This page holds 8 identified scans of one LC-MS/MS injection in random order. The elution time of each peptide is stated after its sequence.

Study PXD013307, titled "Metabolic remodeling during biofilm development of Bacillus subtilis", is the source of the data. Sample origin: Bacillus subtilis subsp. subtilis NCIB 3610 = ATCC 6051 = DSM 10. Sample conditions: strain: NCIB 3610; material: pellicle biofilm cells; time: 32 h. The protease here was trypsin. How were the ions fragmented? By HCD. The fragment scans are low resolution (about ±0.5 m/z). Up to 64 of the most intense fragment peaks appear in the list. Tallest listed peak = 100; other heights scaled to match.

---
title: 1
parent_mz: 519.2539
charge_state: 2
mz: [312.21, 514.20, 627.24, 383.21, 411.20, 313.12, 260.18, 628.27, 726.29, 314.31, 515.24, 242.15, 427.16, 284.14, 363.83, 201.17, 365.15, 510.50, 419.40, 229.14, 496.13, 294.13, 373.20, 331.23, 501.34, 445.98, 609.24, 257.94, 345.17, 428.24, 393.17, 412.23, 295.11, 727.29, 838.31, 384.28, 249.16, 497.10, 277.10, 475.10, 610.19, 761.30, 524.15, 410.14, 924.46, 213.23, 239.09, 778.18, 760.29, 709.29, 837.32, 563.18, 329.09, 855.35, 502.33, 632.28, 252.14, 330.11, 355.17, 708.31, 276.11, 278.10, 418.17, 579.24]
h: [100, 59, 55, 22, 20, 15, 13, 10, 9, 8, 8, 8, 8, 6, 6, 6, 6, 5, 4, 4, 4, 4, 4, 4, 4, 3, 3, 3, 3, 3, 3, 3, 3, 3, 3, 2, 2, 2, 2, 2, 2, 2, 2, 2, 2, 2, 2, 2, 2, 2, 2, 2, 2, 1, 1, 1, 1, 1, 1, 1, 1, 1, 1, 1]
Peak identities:
a3 284.14
y2 312.21
a4 383.21
b4-H2O 393.17
b4 411.20
b4 isotope 412.23
y3 427.16
y4 514.20
y4 isotope 515.24
y5-H2O 609.24
y5 627.24
y5 isotope 628.27
b7 or y6 726.29
y7-NH3 838.31
Top candidate: [-17.0265]-QAEVISDHR
Estimated confidence: firm
Other possibilities: none found
Recorded at 24.4 min

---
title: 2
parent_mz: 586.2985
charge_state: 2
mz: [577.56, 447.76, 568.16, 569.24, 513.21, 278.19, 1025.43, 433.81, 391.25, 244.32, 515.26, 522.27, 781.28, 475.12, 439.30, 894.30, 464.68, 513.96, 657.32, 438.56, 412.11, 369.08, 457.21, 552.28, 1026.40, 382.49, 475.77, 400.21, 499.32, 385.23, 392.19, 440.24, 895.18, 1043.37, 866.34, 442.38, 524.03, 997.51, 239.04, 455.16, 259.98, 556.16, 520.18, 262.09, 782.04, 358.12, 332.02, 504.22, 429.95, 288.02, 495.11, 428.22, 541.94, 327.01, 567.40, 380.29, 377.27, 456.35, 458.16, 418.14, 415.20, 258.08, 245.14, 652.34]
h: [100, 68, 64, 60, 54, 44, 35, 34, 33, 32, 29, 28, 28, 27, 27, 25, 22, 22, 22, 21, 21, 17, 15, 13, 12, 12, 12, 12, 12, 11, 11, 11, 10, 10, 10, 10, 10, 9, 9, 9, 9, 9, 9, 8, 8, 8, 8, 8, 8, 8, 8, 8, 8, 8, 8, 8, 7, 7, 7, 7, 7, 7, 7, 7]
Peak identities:
b2 244.32
b4++ 258.08
y2 278.19
y3 391.25
y3 isotope 392.19
b3 400.21
b7++ 447.76
y7++ 464.68
b8++ or y8-H2O++ 513.21
b4 515.26
y4 520.18
y8++ 522.27
p-H2O++ 577.56
b5 652.34
y5 657.32
b6 781.28
b7 894.30
b7 isotope 895.18
a8 997.51
b8 1025.43
b8 isotope 1026.40
y8 1043.37
Top candidate: KDRDHELMK
Estimated confidence: firm
Other possibilities: none found
Recorded at 15.3 min

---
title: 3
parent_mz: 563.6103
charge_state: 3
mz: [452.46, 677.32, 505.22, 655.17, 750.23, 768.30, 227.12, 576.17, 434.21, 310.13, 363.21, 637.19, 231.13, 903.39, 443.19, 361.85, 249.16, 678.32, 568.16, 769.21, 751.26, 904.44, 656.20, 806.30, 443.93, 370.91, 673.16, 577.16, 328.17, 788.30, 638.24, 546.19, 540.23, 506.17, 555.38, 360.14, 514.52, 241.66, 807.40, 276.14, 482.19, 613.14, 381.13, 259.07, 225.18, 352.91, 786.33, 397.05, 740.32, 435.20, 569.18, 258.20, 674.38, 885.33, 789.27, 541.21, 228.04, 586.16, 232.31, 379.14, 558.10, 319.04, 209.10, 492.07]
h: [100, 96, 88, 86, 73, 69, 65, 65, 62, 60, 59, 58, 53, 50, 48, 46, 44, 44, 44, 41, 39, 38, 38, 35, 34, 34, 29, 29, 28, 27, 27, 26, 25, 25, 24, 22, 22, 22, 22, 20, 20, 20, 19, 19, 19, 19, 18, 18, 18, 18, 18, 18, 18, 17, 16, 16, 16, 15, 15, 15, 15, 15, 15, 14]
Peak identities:
a2 249.16
b2-H2O or y2-NH3 259.07
y2 276.14
b3-H2O 360.14
y3 363.21
y4 434.21
y4 isotope 435.20
y9++ 452.46
y5 505.22
y5 isotope 506.17
b5-H2O 568.16
b5-H2O isotope 569.18
y6 576.17
y6 isotope 577.16
b5 586.16
b6 673.16
y7 677.32
y7 isotope 678.32
b7-H2O 768.30
b7-H2O isotope 769.21
b7 786.33
y8 806.30
y8 isotope 807.40
y9 903.39
Top candidate: EFTAHSIPETAAASEK
Estimated confidence: firm
Other possibilities: none found
Recorded at 27.8 min

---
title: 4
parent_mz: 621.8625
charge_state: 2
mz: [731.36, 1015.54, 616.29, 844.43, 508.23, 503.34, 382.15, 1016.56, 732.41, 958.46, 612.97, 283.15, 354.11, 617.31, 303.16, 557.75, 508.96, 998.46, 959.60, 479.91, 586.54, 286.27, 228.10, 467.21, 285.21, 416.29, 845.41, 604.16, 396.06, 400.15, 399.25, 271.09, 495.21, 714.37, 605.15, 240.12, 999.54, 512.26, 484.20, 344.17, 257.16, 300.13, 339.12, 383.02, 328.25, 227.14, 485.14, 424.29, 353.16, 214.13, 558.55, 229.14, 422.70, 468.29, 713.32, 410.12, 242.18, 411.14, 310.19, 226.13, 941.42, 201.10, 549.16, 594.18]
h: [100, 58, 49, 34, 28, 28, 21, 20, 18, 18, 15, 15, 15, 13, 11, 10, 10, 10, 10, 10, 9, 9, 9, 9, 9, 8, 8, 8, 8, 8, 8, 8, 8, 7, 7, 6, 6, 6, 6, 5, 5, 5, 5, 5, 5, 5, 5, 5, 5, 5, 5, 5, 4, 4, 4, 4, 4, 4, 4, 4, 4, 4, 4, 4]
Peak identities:
b3 228.10
a4 257.16
b4 285.21
y2 303.16
b5-NH3 382.15
b5-NH3 isotope 383.02
y3 416.29
y7++ 422.70
y8++ 479.91
a6 484.20
b6-NH3 495.21
y4 503.34
y9++ 508.23
b6 512.26
y10++ 557.75
y11++ 586.54
p-H2O++ 612.97
y5 616.29
y5 isotope 617.31
y6-H2O 713.32
y6-NH3 714.37
y6 731.36
y6 isotope 732.41
y7 844.43
y7 isotope 845.41
y8-NH3 941.42
y8 958.46
y8 isotope 959.60
y9-NH3 998.46
y9-NH3 isotope 999.54
y9 1015.54
y9 isotope 1016.56
Top candidate: AGVGNIDLSIKR
Estimated confidence: firm
Other possibilities: none found
Recorded at 33.8 min

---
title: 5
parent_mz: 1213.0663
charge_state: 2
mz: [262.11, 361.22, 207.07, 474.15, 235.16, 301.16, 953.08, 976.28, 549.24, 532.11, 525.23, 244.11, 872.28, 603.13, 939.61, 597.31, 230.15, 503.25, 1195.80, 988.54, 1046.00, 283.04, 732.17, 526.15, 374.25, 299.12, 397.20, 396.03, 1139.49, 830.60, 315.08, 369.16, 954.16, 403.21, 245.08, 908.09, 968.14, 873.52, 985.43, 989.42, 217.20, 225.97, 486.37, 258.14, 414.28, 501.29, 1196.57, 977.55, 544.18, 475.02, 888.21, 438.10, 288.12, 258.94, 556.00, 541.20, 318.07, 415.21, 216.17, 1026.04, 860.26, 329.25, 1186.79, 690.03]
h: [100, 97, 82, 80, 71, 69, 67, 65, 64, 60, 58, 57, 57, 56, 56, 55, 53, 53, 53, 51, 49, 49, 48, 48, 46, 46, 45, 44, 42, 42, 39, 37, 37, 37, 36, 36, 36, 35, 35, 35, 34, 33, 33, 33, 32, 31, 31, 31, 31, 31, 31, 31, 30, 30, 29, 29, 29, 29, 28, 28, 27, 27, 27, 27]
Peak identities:
b2 230.15
y2 262.11
b3-H2O 283.04
b3 301.16
y3 361.22
b4 414.28
y4 474.15
y4 isotope 475.02
b5-H2O 525.23
y5 603.13
y6 732.17
y8 976.28
y9 1139.49
Top candidate: QTALEAYEHQDYPFEELVDK
Estimated confidence: firm
Other possibilities: none found
Recorded at 49.3 min

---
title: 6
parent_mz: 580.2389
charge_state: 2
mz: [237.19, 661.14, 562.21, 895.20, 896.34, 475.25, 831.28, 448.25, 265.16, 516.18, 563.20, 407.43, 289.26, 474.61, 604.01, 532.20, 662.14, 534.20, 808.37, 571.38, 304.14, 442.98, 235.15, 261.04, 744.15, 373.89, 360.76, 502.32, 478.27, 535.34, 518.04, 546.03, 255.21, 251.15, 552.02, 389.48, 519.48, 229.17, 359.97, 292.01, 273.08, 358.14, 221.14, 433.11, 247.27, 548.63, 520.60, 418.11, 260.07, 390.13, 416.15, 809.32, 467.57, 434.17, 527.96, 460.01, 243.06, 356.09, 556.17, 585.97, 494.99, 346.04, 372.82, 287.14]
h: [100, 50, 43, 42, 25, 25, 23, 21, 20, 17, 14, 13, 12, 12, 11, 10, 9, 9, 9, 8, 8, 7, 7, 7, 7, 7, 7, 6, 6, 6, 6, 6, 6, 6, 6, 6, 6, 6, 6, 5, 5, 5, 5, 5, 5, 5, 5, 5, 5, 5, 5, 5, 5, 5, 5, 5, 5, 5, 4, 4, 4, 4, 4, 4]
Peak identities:
a2 237.19
b2-H2O 247.27
b2 265.16
y2 289.26
y3 418.11
y8++ 448.25
y4 475.25
b5 556.17
p-H2O++ 571.38
y6 661.14
y6 isotope 662.14
y7 808.37
y7 isotope 809.32
y8 895.20
y8 isotope 896.34
Top candidate: TYSM[+15.9949]GEGENR
Estimated confidence: firm
Other possibilities: none found
Recorded at 14.5 min

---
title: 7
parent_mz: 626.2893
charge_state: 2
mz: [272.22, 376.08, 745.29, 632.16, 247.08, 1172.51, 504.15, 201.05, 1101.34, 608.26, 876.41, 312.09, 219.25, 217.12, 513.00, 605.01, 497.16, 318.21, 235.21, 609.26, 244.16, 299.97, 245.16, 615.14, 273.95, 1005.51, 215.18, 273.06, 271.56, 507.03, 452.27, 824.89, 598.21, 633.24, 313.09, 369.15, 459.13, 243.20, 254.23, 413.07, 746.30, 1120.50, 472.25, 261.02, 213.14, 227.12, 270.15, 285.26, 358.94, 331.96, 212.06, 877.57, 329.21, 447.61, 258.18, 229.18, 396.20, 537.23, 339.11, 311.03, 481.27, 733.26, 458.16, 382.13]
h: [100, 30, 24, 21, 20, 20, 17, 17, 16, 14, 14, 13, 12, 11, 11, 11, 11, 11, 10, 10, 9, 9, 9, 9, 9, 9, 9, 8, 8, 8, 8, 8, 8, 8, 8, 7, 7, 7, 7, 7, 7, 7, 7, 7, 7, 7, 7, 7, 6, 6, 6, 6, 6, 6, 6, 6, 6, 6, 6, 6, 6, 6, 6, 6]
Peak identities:
b2-H2O 229.18
b2 247.08
y2-H2O 272.22
b3 376.08
y4 504.15
b4 507.03
y5-NH3 615.14
y5 632.16
y5 isotope 633.24
y6 745.29
y6 isotope 746.30
y7 876.41
y7 isotope 877.57
y8 1005.51
y9 1120.50
Top candidate: MDEMIQTIDR
Estimated confidence: firm
Other possibilities: none found
Recorded at 34.7 min

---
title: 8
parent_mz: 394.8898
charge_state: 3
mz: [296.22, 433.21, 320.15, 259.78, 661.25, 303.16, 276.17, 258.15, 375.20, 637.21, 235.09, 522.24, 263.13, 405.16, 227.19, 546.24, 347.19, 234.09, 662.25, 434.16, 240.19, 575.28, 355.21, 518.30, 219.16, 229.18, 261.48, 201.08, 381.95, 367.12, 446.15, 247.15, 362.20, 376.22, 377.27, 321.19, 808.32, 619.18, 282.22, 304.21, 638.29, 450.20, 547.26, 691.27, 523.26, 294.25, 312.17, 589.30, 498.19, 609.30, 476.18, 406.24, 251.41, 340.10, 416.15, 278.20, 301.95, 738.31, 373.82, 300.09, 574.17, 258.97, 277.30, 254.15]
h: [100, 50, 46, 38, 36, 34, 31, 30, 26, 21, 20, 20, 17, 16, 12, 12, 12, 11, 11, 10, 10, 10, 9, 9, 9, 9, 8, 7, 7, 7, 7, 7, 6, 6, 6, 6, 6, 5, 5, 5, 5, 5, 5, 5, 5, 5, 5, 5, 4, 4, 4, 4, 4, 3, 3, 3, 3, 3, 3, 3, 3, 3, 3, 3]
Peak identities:
y2-H2O 258.15
y2 276.17
b2 320.15
y3 375.20
y3 isotope 376.22
b6++ or a3 405.16
b3-NH3 416.15
b3 433.21
b3 isotope 434.16
y4 522.24
y4 isotope 523.26
b4 546.24
b4 isotope 547.26
y5 637.21
y5 isotope 638.29
b5 661.25
b5 isotope 662.25
b6 808.32
Top candidate: YRLIDFVEK
Estimated confidence: firm
Other possibilities: none found
Recorded at 40.4 min